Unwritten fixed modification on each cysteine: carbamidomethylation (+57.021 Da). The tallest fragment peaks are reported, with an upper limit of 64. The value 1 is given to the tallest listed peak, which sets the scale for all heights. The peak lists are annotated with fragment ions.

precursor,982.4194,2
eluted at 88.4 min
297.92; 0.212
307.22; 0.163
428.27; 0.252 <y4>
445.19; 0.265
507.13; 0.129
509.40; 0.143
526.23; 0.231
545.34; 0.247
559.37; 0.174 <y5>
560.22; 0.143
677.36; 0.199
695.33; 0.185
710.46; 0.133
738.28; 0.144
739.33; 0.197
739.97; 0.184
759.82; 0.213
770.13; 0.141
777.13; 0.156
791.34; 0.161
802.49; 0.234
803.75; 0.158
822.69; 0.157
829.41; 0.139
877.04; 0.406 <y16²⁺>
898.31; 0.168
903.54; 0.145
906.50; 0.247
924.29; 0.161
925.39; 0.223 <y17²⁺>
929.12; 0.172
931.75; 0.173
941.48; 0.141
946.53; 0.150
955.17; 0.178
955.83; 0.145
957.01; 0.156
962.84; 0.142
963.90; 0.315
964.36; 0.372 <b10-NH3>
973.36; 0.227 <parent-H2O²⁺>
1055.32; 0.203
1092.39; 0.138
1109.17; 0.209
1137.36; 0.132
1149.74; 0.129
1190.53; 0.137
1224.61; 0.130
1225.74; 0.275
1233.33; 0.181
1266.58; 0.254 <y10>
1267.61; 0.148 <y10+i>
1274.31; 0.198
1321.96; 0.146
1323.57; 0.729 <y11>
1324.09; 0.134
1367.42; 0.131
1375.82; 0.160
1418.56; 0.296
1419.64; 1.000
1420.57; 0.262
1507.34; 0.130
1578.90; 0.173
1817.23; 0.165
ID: NPGGDEAGPWCYTMGPVR (confidence 90%)
Chemical formula: C84H122N24O27S2
Monoisotopic mass: 1962.8353 Da
Share of listed intensity explained: 21%
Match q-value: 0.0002
Source protein: Kringle domain-containing protein (AB1Y20_001463, A0AB34KB60)
Protein positions: 1027-1044
Protein's organism: Prymnesium parvum
Precursor neutral mass: 1962.824 Da
Order taken from the database: G3-A7, P9-T13, G15-R18

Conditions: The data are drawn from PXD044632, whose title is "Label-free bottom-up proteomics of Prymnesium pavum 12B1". Species of origin: Prymnesium parvum. Sample details: strain: 12B1; material: lyophilized cell pellet; extract: tryptic peptides (urea/SDS lysate). Protease: trypsin. Peptides were fragmented with CID and the spectra were recorded on Orbitrap Fusion. Expect fragment mass errors of up to 0.5 m/z.